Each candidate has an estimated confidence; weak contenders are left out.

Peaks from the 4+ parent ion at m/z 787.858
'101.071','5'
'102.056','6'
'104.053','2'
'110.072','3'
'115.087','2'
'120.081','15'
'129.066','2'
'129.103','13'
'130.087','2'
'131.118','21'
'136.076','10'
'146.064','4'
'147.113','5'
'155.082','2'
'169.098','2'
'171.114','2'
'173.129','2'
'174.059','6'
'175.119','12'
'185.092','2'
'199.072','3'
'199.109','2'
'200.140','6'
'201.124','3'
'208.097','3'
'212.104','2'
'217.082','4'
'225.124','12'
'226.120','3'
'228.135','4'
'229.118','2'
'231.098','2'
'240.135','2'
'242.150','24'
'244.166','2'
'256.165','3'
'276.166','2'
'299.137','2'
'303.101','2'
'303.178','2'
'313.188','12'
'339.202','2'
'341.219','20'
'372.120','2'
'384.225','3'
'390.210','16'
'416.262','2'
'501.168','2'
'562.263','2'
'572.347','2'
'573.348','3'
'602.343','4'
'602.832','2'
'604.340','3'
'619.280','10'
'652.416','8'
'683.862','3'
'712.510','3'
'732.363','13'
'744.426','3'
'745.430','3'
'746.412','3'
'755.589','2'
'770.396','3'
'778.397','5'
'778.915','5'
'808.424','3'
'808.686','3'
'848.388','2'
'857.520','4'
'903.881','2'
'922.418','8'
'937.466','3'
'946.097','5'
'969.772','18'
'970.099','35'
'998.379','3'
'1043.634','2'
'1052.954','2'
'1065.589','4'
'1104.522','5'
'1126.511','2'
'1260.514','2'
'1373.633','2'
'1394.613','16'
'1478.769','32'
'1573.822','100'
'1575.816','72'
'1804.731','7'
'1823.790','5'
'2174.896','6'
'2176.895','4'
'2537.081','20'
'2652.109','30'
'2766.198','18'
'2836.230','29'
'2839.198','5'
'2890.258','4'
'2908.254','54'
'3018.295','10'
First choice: LQAALDDEEAGGRPAMEPGNGSLDLGGDSAGR and a sodium ion in place of a proton (+21.982 Da), position not fixed by the fragments (tentative)
Assigned peaks: 175.119 [y1] | 303.178 [y3] | 390.210 [y4] | 562.263 [y6] | 619.280 [y7] | 732.363 [y8] | 1126.511 [y12] | 1394.613 [y15] | 2537.081 [y26] | 2652.109 [y27] | 922.418 [y28^3] | 2836.230 [y29] | 946.097 [y29^3] | 969.772 [y30^3] | 242.150 [b2] | 313.188 [b3] | 384.225 [b4] | 2890.258 [y30-NH3] | 3018.295 [y31-NH3] | 225.124 [b2-NH3] | 228.135 [internal LGG] | 256.165 [internal AAL] | 101.071 [Q immonium] | 102.056 [E immonium] | 104.053 [M immonium] | 970.099 [y30^3 M+1]

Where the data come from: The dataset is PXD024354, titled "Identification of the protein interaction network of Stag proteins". The sample was taken from Homo sapiens. Conditions of this sample: strain: HCT116 RAD21-mAID-mClover OsTIR1; material: chromatin-bound protein immunoprecipitate. The peptides come from proteins digested with trypsin. Acquisition was done on Q Exactive. Note that fragments of known charge are reported as if singly charged.